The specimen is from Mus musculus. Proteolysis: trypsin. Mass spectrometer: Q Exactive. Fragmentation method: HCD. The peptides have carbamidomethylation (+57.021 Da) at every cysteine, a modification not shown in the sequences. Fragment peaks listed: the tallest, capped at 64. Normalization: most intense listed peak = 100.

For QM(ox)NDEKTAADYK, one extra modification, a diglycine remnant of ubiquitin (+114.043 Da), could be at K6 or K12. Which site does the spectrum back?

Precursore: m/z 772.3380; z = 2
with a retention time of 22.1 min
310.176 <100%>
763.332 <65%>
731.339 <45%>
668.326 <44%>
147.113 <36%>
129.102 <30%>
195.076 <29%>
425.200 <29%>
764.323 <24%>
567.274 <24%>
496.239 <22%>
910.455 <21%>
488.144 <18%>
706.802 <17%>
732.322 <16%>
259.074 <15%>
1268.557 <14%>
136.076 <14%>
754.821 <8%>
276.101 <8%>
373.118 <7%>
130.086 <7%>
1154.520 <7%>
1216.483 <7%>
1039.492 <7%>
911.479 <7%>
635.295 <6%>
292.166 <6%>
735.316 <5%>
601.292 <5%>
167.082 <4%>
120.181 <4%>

The modification sits at K6, so the peptide is QM(ox)NDEK(gg)TAADYK. Fits K6, not K12: y1 at 147.113, y2 at 310.176 and y6 at 668.326.

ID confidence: 99%
Labelled peaks:
  129.102 y1-H2O
  130.086 y1-NH3
  136.076 imm. Y
  147.113 y1
  259.074 b2-NH3
  276.101 b2
  292.166 y2-H2O
  310.176 y2
  373.118 b3-NH3
  425.200 y3
  488.144 b4-NH3
  496.239 y4
  567.274 y5
  668.326 y6
  763.332 p-H2O++
  910.455 y7
  1039.492 y8
  1154.520 y9
  1216.483 b10-H2O
  1268.557 y10